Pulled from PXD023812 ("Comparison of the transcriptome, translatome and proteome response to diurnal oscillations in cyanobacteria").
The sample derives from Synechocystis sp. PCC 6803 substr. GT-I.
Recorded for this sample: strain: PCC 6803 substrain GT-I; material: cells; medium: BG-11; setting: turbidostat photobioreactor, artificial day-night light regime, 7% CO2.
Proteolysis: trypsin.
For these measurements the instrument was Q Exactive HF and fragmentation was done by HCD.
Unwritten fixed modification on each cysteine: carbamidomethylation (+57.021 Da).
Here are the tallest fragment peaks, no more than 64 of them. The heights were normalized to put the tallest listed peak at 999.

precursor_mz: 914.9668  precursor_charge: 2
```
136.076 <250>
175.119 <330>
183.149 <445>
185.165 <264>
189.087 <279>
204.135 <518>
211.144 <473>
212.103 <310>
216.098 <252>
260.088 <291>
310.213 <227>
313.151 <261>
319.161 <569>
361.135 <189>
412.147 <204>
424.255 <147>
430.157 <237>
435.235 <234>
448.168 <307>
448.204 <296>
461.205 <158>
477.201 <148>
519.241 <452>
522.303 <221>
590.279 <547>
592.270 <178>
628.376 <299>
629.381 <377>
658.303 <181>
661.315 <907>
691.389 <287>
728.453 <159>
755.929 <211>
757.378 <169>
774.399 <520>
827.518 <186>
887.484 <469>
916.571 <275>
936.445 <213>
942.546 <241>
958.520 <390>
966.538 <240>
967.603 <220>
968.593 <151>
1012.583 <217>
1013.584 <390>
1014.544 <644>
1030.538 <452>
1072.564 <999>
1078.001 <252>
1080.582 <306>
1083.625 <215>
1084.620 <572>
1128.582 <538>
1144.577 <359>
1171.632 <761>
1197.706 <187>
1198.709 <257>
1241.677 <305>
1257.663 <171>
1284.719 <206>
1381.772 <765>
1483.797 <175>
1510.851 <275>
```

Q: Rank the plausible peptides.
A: TSGDSPIVNALIAAAEN[Deamidated]GK
How sure: secure

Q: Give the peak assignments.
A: [(183.149, "int. PI-CO"), (189.087, "b2"), (204.135, "y2"), (211.144, "int. PI"), (260.088, "int. SGD"), (310.213, "int. PIV"), (319.161, "y3"), (361.135, "b4"), (424.255, "int. PIVN"), (430.157, "b5-H2O"), (448.168, "b5"), (448.204, "y4"), (519.241, "y5"), (590.279, "y6"), (658.303, "b7"), (661.315, "y7"), (691.389, "y14^2"), (757.378, "b8"), (774.399, "y8"), (887.484, "y9"), (958.520, "y10"), (1072.564, "y11"), (1171.632, "y12"), (1284.719, "y13"), (1381.772, "y14")]

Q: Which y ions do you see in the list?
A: y2, y3, y4, y5, y6, y7, y8, y9, y10, y11, y12, y13 and y14.

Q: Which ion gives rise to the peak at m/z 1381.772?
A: m/z 1381.772 corresponds to y14, i.e. the last 14 residues (PIVNALIAAAENGK), charge 1+.

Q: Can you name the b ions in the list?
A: b2, b4, b5, b7 and b8.